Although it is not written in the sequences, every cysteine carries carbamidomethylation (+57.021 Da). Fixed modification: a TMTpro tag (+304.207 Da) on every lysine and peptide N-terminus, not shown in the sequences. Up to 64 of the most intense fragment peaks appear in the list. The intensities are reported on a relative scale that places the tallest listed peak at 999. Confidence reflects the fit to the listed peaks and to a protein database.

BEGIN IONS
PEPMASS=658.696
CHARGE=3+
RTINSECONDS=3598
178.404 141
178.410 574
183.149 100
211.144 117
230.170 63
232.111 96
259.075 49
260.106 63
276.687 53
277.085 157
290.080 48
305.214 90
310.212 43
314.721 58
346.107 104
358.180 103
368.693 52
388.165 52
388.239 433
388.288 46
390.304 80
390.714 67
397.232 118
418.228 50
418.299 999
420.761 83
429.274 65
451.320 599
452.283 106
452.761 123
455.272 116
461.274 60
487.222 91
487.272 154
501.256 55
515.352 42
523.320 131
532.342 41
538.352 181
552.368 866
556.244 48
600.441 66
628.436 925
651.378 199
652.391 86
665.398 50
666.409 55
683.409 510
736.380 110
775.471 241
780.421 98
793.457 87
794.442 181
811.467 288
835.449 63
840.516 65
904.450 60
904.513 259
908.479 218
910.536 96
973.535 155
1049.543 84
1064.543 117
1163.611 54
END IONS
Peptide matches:
* LPLM(ox)ECVQMTK | 0.99
Formula: C73[13C]14H150N16[15N]4O24S3; Matched intensity: 63%; Cleavages seen: 10 of 10; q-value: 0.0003; Protein match: ATP-dependent 6-phosphofructokinase, liver type (PFKL, P17858); Taxon: Homo sapiens; Observed mass: 1973.066 Da; Residues whose order the peaks leave open: none
Fragment annotation:
183.149,int(PL-CO)
211.144,int(PL)
232.111,int(CV-CO)
259.075,int(M(ox)E-H2O)
260.106,int(CV)
276.687,y2++
277.085,int(M(ox)E)
290.080,int(EC)
305.214,intact tag
358.180,int(PLM(ox))
388.165,int(CVQ)
390.304,a1
397.232,y4-H2O++
418.299,b1
451.320,y1
487.222,int(PLM(ox)E)
515.352,b2
552.368,y2
600.441,a3
628.436,b3
665.398,y3-H2O
683.409,y3
775.471,b4
793.457,y4-H2O
794.442,y4-NH3
811.467,y4
840.516,b5-CH4SO
904.513,b5
910.536,y5
1064.543,b6
1163.611,b7

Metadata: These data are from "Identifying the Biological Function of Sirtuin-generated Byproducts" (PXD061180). Sample origin: Homo sapiens. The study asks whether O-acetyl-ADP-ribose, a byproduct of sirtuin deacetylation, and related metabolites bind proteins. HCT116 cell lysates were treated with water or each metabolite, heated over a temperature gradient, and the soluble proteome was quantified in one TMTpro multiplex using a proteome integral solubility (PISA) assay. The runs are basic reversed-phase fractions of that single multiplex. Proteolytic enzyme: trypsin. Acquisition details: instrument Orbitrap Fusion Lumos, fragmentation HCD.